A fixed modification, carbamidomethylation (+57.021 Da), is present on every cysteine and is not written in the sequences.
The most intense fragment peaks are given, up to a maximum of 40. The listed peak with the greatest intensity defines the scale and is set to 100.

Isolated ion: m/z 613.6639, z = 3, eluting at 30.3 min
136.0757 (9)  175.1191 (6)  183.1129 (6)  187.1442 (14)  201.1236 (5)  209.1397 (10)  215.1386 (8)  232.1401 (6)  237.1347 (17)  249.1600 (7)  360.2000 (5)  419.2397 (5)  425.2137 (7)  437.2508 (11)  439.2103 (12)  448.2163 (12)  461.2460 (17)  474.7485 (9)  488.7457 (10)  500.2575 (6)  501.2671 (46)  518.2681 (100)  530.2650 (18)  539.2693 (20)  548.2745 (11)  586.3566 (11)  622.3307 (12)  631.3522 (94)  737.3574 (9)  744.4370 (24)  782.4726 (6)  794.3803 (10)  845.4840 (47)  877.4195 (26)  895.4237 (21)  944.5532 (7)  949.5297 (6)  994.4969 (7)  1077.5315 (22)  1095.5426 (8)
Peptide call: HVTVGQDGTVTIIGTQGR
Posterior probability: 0.99
PTMs: none | Calculated monoisotopic mass: 1837.9646 Da | Precursor mass error: +2.8 ppm | Cleavages seen: 15 of 17 | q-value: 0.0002 | Source protein: Uncharacterized protein (PSYICH_LOCUS1754, A0A9P0CJC7) | Protein positions: 23-40
Peak identities: 175.1191 y1 | 232.1401 y2 | 360.2000 y3 | 461.2460 y4 | 518.2681 y5 | 631.3522 y6 | 744.4370 y7 | 845.4840 y8 | 944.5532 y9 | 501.2671 y15+++ | 237.1347 b2 | 437.2508 b4 | 622.3307 b6 | 737.3574 b7 | 794.3803 b8 | 895.4237 b9 | 448.2163 b9++ | 994.4969 b10 | 1095.5426 b11 | 548.2745 b11++ | 500.2575 y5-H2O | 419.2397 b4-H2O | 877.4195 b9-H2O | 439.2103 b9-H2O++ | 488.7457 b10-H2O++ | 1077.5315 b11-H2O | 539.2693 b11-H2O++ | 209.1397 a2 | 183.1129 int VT-H2O | 187.1442 int TI-CO | 201.1236 int VT | 215.1386 int TI

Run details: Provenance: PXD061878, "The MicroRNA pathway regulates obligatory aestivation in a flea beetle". This one is from Psylliodes chrysocephalus. Protein digestion was performed with trypsin. Fragmentation: HCD; instrument: Q Exactive.